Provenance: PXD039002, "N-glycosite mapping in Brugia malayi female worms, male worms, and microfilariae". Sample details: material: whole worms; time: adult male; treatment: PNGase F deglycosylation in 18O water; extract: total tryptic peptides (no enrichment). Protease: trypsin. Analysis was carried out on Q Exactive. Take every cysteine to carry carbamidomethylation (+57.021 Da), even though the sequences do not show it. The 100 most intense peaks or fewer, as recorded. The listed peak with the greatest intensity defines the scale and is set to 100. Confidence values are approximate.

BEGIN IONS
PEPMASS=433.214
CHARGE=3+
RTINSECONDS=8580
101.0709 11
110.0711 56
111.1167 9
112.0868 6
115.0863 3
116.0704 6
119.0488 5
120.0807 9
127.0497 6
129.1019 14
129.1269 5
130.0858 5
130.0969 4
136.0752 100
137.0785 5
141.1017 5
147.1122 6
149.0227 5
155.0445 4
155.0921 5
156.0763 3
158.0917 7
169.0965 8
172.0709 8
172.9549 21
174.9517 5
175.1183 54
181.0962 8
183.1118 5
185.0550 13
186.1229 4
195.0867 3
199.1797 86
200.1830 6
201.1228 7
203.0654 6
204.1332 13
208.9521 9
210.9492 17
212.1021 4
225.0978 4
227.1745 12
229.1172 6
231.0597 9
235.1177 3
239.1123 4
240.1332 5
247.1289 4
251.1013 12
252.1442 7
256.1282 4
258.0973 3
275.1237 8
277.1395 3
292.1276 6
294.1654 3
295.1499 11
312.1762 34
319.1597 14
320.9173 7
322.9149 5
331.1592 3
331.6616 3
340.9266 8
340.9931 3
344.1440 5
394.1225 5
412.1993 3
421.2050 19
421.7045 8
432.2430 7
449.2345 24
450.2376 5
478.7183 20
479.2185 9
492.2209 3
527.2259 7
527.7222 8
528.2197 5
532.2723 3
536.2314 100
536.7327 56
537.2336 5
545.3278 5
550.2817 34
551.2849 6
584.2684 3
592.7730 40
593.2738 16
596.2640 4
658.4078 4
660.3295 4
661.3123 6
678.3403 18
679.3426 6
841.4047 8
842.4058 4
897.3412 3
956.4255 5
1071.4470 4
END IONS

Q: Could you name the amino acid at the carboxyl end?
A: Arginine [R].

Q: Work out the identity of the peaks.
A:
ion	m/z
y1+ +R	175.1183
y2+ +H	312.1762
y3+ +H	449.2345
y4+ +T	550.2817
y5+ +Q	678.3403
y6+ +Y	841.4047
y6++	421.2050
y7+ +D	956.4255
y7++	478.7183
y8+ +D	1071.4470
y8++	536.2314
y9++ +I	592.7730
b2+ +LI	227.1745
y1-NH3+	158.0917
y2-H2O+	294.1654
y2-NH3+	295.1499
y4-H2O+	532.2723
y5-H2O+	660.3295
y5-NH3+	661.3123
y5-NH3++	331.1592
y6-H2O++	412.1993
y8-H2O++	527.2259
y8-NH3++	527.7222
a2+	199.1797
internal-ID-CO	201.1228
internal-DD-CO	203.0654
internal-ID	229.1172
internal-DD	231.0597
internal-TH	239.1123
internal-HH-CO	247.1289
internal-HH	275.1237
internal-YQ	292.1276
internal-IDD	344.1440
internal-DDY	394.1225
immonium Q	101.0709
immonium H	110.0711
immonium R-NH3	112.0868
immonium Y	136.0752
immonium Y isotope	137.0785
a2+ isotope	200.1830
y6++ isotope	421.7045
y3+ isotope	450.2376
y7++ isotope	479.2185
y8-NH3++ isotope	528.2197
y8++ isotope	536.7327
y8++ 2nd isotope	537.2336
y4+ isotope	551.2849
y9++ isotope	593.2738
y5+ isotope	679.3426
y6+ isotope	842.4058

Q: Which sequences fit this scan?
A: LIDDYQTHHR (99%)